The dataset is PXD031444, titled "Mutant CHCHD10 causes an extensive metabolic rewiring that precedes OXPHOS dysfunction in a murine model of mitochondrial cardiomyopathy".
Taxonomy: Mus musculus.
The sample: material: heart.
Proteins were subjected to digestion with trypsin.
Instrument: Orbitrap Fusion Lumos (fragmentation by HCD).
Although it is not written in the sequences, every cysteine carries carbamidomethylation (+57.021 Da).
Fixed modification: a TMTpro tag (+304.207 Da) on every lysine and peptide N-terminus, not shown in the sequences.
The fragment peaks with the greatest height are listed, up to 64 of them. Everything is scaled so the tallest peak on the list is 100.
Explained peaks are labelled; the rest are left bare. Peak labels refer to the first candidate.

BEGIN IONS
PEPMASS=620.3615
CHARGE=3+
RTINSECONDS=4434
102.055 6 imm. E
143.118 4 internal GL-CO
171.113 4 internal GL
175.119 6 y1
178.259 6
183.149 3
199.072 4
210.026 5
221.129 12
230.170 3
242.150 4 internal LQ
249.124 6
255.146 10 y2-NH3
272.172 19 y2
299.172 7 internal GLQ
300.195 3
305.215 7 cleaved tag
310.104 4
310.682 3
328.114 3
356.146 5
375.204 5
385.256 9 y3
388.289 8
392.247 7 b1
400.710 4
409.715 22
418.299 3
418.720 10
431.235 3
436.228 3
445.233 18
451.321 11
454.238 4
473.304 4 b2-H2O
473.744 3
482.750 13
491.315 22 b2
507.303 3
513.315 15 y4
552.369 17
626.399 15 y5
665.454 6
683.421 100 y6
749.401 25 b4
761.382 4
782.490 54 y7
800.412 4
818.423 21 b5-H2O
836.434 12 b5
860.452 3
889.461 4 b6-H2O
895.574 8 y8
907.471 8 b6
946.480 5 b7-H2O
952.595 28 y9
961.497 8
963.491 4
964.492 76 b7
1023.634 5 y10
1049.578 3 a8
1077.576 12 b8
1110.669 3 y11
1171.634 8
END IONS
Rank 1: SVEESAGLVGLQLPR
P(correct): 90%
Modified residues: only the fixed ones; Theoretical neutral mass: 1858.0485 Da; Share of listed intensity explained: 69%; Bond coverage: 13 of 14; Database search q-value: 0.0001; Organism: Mus musculus; Precursor neutral mass: 1858.063 Da